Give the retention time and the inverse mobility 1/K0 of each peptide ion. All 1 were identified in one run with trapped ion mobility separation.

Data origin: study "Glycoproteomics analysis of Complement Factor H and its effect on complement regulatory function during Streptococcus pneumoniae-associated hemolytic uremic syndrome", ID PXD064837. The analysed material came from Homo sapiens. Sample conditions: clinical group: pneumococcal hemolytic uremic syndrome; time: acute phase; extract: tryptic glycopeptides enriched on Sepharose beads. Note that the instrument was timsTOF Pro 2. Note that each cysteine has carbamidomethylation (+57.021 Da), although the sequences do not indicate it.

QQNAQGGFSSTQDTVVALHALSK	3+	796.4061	13.6	1.022